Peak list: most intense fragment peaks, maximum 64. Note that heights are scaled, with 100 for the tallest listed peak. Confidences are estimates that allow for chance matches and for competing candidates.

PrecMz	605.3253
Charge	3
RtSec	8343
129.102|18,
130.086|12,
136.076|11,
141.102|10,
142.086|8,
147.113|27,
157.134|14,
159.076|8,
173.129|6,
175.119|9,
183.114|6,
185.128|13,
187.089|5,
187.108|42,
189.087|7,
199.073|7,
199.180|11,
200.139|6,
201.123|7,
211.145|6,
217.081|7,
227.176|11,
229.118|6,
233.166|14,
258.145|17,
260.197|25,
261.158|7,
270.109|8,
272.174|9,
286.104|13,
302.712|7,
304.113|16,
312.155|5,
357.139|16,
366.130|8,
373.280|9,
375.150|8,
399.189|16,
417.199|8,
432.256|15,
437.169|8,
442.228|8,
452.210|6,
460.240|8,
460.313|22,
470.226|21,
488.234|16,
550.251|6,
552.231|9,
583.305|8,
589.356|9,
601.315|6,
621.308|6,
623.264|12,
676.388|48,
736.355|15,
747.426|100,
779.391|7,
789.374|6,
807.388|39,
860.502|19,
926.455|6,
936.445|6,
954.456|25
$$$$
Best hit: LAK(cm)SYDAFIASESLIK (70%); or anything else (30%)
Neutral mass: 1812.954 Da
Peak assignments: 747.426 y7, 676.388 y6, 807.388 b7, 147.113 y1, 260.197 y2, 954.456 b8, 460.313 y4, 860.502 y8, 129.102 y1-H2O, 258.145 int AK(cm), 304.113 int SES, 736.355 b6, 157.134 a2, 233.166 int FI-CO, 185.128 b2, 286.104 int SES-H2O, 130.086 y1-NH3, 227.176 int LI, 136.076 immonium Y, 199.180 int LI-CO, 552.231 int K(cm)SYD, 373.280 y3, 589.356 y5, 417.199 int SESL, 159.076 int AS, 437.169 int SYDA, 366.130 int SYD, 375.150 int ASES, 261.158 int FI, 201.123 int SL, 199.073 int SE-H2O, 217.081 int SE, 189.087 int SE-CO, 779.391 a7, 936.445 b8-H2O, 173.129 int SL-CO, 183.114 int SL-H2O, 789.374 b7-H2O

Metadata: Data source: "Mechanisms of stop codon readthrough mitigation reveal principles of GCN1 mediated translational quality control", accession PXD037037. Species listed for the study: Caenorhabditis elegans and Homo sapiens. Proteolytic enzyme: trypsin. Spectra were acquired by HCD fragmentation; the instrument was Q Exactive HF.